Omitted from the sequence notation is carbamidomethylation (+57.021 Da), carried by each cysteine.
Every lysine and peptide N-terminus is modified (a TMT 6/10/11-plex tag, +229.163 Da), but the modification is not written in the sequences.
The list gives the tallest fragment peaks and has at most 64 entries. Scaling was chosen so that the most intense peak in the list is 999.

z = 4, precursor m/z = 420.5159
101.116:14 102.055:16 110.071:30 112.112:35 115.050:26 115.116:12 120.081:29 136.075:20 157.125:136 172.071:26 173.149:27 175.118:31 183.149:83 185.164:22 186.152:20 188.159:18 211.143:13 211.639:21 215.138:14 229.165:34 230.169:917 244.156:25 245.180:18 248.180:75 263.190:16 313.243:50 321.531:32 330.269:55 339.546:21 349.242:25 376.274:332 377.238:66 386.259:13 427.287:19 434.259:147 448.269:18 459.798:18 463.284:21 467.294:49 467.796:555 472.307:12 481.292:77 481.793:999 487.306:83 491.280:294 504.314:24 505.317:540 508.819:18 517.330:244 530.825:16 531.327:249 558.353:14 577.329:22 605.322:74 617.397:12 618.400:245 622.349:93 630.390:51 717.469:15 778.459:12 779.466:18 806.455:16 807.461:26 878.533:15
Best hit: FGGNKVIEK - 99%
Mods: only the fixed ones; Matched intensity: 66%; Cleavages seen: 8 of 8; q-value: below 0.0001; Measured neutral mass: 1678.034 Da
Ion assignments: y(1) 376.27; y(2) 505.32; y(3) 618.40; y(4) 717.47; b(1) 377.24; b(2) 434.26; b(3) 491.28; b(4) 605.32; b(5)++ 481.79; b(6)++ 531.33; y(2)-H2O 487.31; y(2)-H2O++ 244.16; a(1) 349.24; a(3) 463.28; a(4) 577.33; int GG 115.05; int GN 172.07; int NK 472.31; imm E 102.06; imm F 120.08; cleaved tag 230.17

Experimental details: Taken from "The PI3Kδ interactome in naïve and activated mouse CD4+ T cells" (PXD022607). Sample organism: Mus musculus. Streptavidin pull-down of p110δ-AviTag or control from lysates; in-gel trypsin digestion; TMT10plex labelling; high-pH reversed-phase fractionation; nLC-MS/MS on Q Exactive Plus with HCD. The sample: material: CD4+ T cell blasts; extract: streptavidin affinity purification; mixed: p110δ-AviTag vs control pull-down, unstimulated vs TCR-stimulated. Peptides were produced with trypsin as the protease. Fragmentation: HCD; instrument: Q Exactive Plus.